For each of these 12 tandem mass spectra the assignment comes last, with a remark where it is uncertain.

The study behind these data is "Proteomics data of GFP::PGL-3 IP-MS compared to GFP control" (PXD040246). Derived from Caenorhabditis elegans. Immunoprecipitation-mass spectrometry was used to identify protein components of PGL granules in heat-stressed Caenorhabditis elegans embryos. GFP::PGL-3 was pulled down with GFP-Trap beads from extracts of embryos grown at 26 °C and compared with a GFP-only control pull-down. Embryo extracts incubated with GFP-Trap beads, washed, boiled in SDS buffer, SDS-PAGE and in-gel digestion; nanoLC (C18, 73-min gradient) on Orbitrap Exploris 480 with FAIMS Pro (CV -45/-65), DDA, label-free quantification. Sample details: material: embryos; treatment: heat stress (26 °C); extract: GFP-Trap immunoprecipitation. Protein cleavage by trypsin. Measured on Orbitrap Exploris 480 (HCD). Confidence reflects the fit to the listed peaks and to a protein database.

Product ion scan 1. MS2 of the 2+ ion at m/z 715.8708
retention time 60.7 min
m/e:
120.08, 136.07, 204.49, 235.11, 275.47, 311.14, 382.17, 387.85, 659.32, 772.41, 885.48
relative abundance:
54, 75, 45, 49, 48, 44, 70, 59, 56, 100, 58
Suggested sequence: YAFYILSGPWGR as its M+1 isotope
Probability correct: 90%
Formula: C71H96N16O16 | Share of listed intensity explained: 77% | Residues the ladder does not order: Y1-A2, S7-R12
Matched peaks: 772.41 -> y7; 136.07 -> Imm-Y; 382.17 -> b3; 885.48 -> y8; 659.32 -> y6; 120.08 -> Imm-F; 235.11 -> b2; 311.14 -> int FY

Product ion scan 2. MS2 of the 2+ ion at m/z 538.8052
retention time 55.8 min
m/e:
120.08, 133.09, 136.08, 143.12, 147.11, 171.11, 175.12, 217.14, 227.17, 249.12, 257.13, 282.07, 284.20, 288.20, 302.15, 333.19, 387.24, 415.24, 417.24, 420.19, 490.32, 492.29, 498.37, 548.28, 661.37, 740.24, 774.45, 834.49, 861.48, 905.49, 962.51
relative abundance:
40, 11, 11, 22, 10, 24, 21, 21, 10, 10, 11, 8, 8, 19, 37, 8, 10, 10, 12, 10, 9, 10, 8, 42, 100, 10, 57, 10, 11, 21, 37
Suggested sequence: LGMILMELR as its M+1 isotope
Probability correct: 99%
Formula: C47H86N12O12S2 | Share of listed intensity explained: 66% | Residues the ladder does not order: none
Matched peaks: 661.37 -> y5; 774.45 -> y6; 548.28 -> y4; 302.15 -> b3; 962.51 -> y8; 171.11 -> b2; 143.12 -> a2; 905.49 -> y7; 175.12 -> y1; 288.20 -> y2; 417.24 -> y3; 415.24 -> b4; 387.24 -> a4

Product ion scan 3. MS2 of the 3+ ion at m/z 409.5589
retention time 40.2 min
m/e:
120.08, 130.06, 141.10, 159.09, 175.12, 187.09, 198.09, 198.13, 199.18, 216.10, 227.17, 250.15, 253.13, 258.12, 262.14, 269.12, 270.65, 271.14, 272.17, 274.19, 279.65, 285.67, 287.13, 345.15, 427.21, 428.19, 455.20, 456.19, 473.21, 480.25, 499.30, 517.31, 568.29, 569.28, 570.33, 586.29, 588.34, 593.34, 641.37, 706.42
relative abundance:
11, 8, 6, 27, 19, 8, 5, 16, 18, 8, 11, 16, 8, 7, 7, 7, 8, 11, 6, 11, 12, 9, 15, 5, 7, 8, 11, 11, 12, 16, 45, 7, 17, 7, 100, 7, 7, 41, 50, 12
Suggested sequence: none found

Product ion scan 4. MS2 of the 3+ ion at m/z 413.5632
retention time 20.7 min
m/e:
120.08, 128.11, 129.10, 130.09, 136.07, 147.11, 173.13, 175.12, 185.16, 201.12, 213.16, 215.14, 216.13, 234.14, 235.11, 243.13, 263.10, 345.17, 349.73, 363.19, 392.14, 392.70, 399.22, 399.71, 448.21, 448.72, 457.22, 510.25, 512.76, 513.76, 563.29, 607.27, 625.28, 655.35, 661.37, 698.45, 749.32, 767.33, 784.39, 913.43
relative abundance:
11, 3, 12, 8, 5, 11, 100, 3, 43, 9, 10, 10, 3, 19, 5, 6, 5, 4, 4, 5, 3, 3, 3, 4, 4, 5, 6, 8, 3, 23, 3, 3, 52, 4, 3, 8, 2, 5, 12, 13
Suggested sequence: LVLEENH(+57.02)SIK
Probability correct: 60%
Also possible: LVLEE(+57.02)NHSIK (confidence 5%)
Matched peaks for the first candidate: 185.16 -> a2; 513.76 -> y8++; 913.43 -> y7; 129.10 -> y1-H2O; 784.39 -> y6; 147.11 -> y1; 213.16 -> b2; 130.09 -> y1-NH3; 457.22 -> y7++; 448.21 -> y7-H2O++; 655.35 -> y5; 563.29 -> y9++; 392.70 -> y6++

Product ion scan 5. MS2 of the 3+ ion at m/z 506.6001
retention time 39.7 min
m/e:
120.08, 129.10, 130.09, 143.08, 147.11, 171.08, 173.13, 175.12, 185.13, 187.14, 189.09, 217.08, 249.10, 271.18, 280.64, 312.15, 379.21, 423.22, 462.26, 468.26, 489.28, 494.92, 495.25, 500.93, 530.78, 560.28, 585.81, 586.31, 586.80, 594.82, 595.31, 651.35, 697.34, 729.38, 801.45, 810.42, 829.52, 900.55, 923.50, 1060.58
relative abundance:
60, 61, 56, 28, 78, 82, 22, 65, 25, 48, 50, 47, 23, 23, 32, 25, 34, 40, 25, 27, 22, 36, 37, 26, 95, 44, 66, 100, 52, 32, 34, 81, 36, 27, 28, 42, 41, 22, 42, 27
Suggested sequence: N(+0.98)TIQHLIHHFEK
Probability correct: 98%
Formula: C69H104N20O19 | Share of listed intensity explained: 65% | Residues the ladder does not order: F10-E11
Matched peaks: 586.31 -> y9-NH3++; 530.78 -> y8++; 651.35 -> y10++; 147.11 -> y1; 585.81 -> y9-H2O++; 129.10 -> y1-H2O; 120.08 -> Imm-F; 130.09 -> y1-NH3; 189.09 -> a2; 217.08 -> b2; 560.28 -> y4; 923.50 -> y7; 810.42 -> y6; 423.22 -> y3; 697.34 -> y5; 379.21 -> int IQH; 594.82 -> y9++; 280.64 -> y4++; 1060.58 -> y8; 468.26 -> y11+++; 500.93 -> precursor-NH3+++; 312.15 -> b3-H2O; 462.26 -> y7++

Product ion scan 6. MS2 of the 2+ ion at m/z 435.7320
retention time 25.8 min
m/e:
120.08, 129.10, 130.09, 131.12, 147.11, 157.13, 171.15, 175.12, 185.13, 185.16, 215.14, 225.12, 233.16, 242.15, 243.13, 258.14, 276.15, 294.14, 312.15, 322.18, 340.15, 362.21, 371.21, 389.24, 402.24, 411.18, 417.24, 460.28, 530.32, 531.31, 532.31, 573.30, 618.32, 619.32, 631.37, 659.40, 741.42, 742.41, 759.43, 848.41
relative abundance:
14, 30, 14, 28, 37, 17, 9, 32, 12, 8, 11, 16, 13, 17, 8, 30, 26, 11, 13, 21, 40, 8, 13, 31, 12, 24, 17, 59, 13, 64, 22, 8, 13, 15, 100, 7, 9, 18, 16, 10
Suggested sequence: (-18.01)-EDLAALEK
Probability correct: 75%
Matched peaks: 531.31 -> y5; 460.28 -> y4; 340.15 -> b3; 147.11 -> y1; 389.24 -> y3; 129.10 -> y1-H2O; 258.14 -> y2-H2O; 276.15 -> y2; 411.18 -> b4; 157.13 -> int LA-CO; 225.12 -> int LE-H2O; 130.09 -> y1-NH3; 371.21 -> y7-H2O++; 312.15 -> a3; 185.13 -> int LA; 215.14 -> int LE-CO; 741.42 -> y7-H2O; 243.13 -> int LE

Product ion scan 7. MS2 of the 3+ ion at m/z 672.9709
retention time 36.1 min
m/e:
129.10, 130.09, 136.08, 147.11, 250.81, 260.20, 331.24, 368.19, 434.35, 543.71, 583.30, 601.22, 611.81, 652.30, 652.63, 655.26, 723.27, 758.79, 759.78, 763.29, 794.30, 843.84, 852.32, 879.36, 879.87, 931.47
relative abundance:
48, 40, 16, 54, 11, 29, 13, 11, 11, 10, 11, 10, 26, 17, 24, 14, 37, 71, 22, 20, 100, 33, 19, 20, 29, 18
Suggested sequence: ME(-18.01)M(+15.99)LYEGPHDDEAAVAIK
Probability correct: 35%
Also possible: M(+15.99)E(-18.01)MLYEGPHDDEAAVAIK (confidence 25%); M(+15.99)EMLYE(-18.01)GPHDDEAAVAIK (confidence 25%)
Matched peaks for the first candidate: 794.30 -> b14++; 758.79 -> b13++; 147.11 -> y1; 129.10 -> y1-H2O; 130.09 -> y1-NH3; 723.27 -> b12++; 843.84 -> b15++; 879.87 -> b16++ iso1; 260.20 -> y2; 611.81 -> y12++; 879.36 -> b16++; 852.32 -> b7; 931.47 -> y9; 136.08 -> Imm-Y; 331.24 -> y3; 583.30 -> y11++; 543.71 -> b9++

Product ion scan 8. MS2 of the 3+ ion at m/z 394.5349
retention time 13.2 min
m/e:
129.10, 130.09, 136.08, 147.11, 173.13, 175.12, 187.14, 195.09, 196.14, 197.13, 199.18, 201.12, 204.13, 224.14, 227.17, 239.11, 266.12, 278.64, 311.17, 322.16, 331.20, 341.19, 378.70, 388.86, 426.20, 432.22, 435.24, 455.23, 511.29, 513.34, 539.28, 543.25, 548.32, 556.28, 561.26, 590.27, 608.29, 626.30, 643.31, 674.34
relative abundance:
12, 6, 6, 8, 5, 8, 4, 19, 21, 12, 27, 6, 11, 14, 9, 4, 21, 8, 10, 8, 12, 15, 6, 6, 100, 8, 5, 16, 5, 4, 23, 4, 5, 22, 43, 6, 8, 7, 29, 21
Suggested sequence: QLS(-18.01)DLSTNHGK
Probability correct: 45%
Also possible: QLSD(-18.01)LSTNHGK (confidence 40%)
Matched peaks for the first candidate: 426.20 -> b4; 643.31 -> y6; 539.28 -> b5; 556.28 -> y5; 195.09 -> int HG; 455.23 -> y4; 341.19 -> y3; 224.14 -> b2-H2O; 129.10 -> y1-H2O; 204.13 -> y2; 311.17 -> b3; 147.11 -> y1; 322.16 -> y6++; 608.29 -> b6-H2O; 278.64 -> y5++; 626.30 -> b6; 201.12 -> int LS; 130.09 -> y1-NH3; 388.86 -> precursor-NH3+++; 378.70 -> y7++; 511.29 -> a5; 173.13 -> int LS-CO

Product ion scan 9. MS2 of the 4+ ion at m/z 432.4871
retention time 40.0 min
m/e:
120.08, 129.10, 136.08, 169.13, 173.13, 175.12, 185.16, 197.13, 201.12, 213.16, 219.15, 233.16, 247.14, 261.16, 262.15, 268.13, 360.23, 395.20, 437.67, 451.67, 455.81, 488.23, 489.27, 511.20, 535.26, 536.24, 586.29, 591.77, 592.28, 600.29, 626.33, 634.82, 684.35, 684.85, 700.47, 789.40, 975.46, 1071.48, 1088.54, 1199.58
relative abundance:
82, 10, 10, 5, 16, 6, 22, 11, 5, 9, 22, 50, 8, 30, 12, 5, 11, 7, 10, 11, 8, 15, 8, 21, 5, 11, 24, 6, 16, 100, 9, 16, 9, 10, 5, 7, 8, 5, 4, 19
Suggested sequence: VFIVPT(-18.01)LGEYHEGRK
Probability correct: 90%
Formula: C81H123N21O21 | Share of listed intensity explained: 40% | Residues the ladder does not order: V1-F2, G8-E9, G13-K15
Matched peaks: 120.08 -> Imm-F; 586.29 -> y10++; 219.15 -> a2; 634.82 -> y11++; 488.23 -> y8++; 360.23 -> b3; 129.10 -> y1-H2O; 136.08 -> Imm-Y; 684.85 -> b12++ iso1; 626.33 -> y5; 684.35 -> b12++; 489.27 -> y4; 247.14 -> b2; 975.46 -> y8; 395.20 -> y6++; 789.40 -> y6; 1088.54 -> y9

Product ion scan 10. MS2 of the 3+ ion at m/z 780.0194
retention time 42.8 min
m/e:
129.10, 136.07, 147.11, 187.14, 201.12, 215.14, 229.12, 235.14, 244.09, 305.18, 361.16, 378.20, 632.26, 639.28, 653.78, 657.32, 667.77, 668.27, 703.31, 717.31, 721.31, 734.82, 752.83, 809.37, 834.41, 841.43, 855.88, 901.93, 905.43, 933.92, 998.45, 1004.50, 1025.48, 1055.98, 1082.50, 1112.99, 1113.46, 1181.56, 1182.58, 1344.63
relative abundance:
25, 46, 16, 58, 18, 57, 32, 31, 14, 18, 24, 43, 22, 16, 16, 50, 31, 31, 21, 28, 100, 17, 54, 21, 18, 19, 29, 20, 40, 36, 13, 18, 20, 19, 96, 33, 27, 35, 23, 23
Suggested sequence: IDNEGVIEPEEAVALPM(+15.99)GDSAK, carrying a calcium ion in place of two protons (+37.947 Da) at an undetermined site
Probability correct: 85%
Matched peaks: 721.31 -> y7; 657.32 -> y7-CH4SO; 905.43 -> y9; 933.92 -> y18++; 1112.99 -> y21++; 229.12 -> b2; 855.88 -> y16++; 129.10 -> y1-H2O; 361.16 -> y7++; 703.31 -> y7-H2O; 901.93 -> y18-CH4SO++; 841.43 -> y9-CH4SO; 201.12 -> a2; 834.41 -> y8; 305.18 -> y3; 1004.50 -> y10; 734.82 -> y14++; 147.11 -> y1; 998.45 -> y19++

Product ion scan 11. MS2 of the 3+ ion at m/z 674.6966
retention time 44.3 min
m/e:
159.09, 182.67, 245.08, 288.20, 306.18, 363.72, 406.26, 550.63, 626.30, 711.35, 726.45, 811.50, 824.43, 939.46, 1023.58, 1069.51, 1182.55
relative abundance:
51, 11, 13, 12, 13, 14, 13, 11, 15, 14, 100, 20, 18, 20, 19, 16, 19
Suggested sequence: RQPTGGGGLDENIPVIEIR as its M+1 isotope
Probability correct: 90%
Formula: C86H145N27O29 | Share of listed intensity explained: 55% | Residues the ladder does not order: R1-G8, E11-N12, P14-E17, I18-R19
Matched peaks: 726.45 -> y6; 939.46 -> b10; 1182.55 -> b12; 824.43 -> b9; 711.35 -> b8; 363.72 -> y6++; 245.08 -> int DE; 288.20 -> y2

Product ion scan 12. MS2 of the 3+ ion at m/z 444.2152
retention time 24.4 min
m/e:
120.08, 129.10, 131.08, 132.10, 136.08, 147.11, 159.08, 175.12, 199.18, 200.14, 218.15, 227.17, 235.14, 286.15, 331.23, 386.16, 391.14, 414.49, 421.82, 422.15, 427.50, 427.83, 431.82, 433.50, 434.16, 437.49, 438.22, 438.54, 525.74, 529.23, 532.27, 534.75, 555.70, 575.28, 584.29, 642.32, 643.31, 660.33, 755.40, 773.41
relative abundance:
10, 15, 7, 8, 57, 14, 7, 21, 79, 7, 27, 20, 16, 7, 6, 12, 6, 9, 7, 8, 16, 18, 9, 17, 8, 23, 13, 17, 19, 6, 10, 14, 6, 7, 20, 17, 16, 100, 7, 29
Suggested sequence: YVEIIDQEKR and a calcium ion in place of two protons (+37.947 Da), position not fixed by the fragments
Probability correct: 35%
Also possible: IIC(+57.02)WNDFYAK as its M+1 isotope (confidence 35%)
Matched peaks for the first candidate: 136.08 -> Imm-Y; 175.12 -> y1; 584.29 -> y9++; 525.74 -> y8-H2O++; 438.54 -> precursor-NH3+++; 235.14 -> a2; 534.75 -> y8++; 438.22 -> precursor-H2O+++; 575.28 -> y9-H2O++